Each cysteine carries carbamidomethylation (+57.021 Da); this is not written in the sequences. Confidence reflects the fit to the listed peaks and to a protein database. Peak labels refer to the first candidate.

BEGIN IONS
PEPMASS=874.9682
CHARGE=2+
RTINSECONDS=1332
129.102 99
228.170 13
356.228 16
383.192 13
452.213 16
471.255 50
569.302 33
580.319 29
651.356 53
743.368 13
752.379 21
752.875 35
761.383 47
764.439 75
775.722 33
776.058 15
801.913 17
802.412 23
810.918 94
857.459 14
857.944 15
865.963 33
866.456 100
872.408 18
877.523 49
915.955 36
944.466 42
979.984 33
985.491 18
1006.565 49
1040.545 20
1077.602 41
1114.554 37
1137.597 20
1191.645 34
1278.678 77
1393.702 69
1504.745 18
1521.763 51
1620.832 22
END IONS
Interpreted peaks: prec-NH3^2 at 866.456; y1-H2O at 129.102; y14^2 at 810.918; y11 at 1278.678; y6 at 764.439; y12 at 1393.702; y5 at 651.356; y13 at 1521.763; b4 at 471.255; y8 at 1006.565; y7 at 877.523; y13^2 at 761.383; y9 at 1077.602; y13-NH3^2 at 752.875; y10 at 1191.645; prec-H2O^2 at 865.963; y4 at 580.319; y14-NH3^2 at 802.412; y14 at 1620.832; y13-H2O^2 at 752.379; b9 at 985.491; b8 at 872.408; y13-NH3 at 1504.745; b14^2 at 801.913; b3 at 356.228; b7 at 743.368; b2 at 228.170
Peptide: KVQDSNAEILANYRK (near certain)
Explained intensity: 78%; Backbone bonds with an ion: 12 of 14; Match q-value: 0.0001; Organism: Homo sapiens; Neutral mass: 1747.922 Da; Order not shown by the fragments: N12-R14

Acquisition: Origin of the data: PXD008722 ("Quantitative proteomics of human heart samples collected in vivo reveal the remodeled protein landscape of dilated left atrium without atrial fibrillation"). The sample material stems from Homo sapiens. The sample: material: right atrium biopsy; clinical group: mitral valve regurgitation; fraction: 9. The proteins had been digested by trypsin. Fragmentation was carried out by HCD, with Q Exactive as the instrument.